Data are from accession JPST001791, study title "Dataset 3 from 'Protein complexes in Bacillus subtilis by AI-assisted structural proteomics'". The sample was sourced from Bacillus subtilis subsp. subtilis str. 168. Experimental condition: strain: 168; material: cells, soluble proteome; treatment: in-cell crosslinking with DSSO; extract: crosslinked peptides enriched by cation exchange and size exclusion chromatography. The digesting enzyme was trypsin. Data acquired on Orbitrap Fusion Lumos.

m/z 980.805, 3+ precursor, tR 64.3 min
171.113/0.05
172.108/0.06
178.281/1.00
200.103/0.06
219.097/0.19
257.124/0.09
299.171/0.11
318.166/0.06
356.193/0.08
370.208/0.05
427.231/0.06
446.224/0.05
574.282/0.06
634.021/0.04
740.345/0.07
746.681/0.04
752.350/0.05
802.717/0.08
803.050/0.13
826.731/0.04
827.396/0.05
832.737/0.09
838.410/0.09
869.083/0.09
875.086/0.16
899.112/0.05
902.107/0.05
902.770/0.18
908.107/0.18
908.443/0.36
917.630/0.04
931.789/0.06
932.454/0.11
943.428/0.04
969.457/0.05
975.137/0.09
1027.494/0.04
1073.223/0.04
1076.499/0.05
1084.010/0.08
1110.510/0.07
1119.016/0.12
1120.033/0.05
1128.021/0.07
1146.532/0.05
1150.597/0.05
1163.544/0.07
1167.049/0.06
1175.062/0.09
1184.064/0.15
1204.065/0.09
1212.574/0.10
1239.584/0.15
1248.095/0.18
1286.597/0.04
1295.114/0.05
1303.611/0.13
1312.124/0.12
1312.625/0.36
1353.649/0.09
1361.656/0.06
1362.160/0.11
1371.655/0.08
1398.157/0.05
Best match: QAVASFNQEGHAWALSHFANSIGAQVAE (fairly confident, 90%)
Modifications: none
Theoretical neutral mass: 2939.3951 Da
Explained intensity: 41%
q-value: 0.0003
Source protein: Uncharacterized isochorismatase family protein PncA (pncA, O32091)
Organism: Bacillus subtilis
Peak identities:
171.113/0.05 <none>
172.108/0.06 <a2>
178.281/1.00 <none>
200.103/0.06 <b2>
219.097/0.19 <y2>
257.124/0.09 <GAQ internal>
299.171/0.11 <b3>
318.166/0.06 <y3>
356.193/0.08 <GAQV internal>
370.208/0.05 <b4>
427.231/0.06 <none>
446.224/0.05 <y4>
574.282/0.06 <y6>
634.021/0.04 <none>
740.345/0.07 <b14-H2O++>
746.681/0.04 <none>
752.350/0.05 <none>
802.717/0.08 <none>
803.050/0.13 <none>
826.731/0.04 <none>
827.396/0.05 <none>
832.737/0.09 <none>
838.410/0.09 <none>
869.083/0.09 <none>
875.086/0.16 <none>
899.112/0.05 <none>
902.107/0.05 <none>
902.770/0.18 <none>
908.107/0.18 <none>
908.443/0.36 <none>
917.630/0.04 <none>
931.789/0.06 <none>
932.454/0.11 <none>
943.428/0.04 <none>
969.457/0.05 <none>
975.137/0.09 <precursor-NH3+++>
1027.494/0.04 <none>
1073.223/0.04 <none>
1076.499/0.05 <none>
1084.010/0.08 <b20++>
1110.510/0.07 <none>
1119.016/0.12 <b21-NH3++>
1120.033/0.05 <none>
1128.021/0.07 <none>
1146.532/0.05 <none>
1150.597/0.05 <none>
1163.544/0.07 <none>
1167.049/0.06 <none>
1175.062/0.09 <b22-H2O++>
1184.064/0.15 <b22++>
1204.065/0.09 <b23-NH3++>
1212.574/0.10 <b23++>
1239.584/0.15 <b24-NH3++>
1248.095/0.18 <b24++>
1286.597/0.04 <none>
1295.114/0.05 <none>
1303.611/0.13 <b25-NH3++>
1312.124/0.12 <b25++>
1312.625/0.36 <y13-H2O>
1353.649/0.09 <none>
1361.656/0.06 <b26++>
1362.160/0.11 <y26-H2O++>
1371.655/0.08 <none>
1398.157/0.05 <y27-NH3++>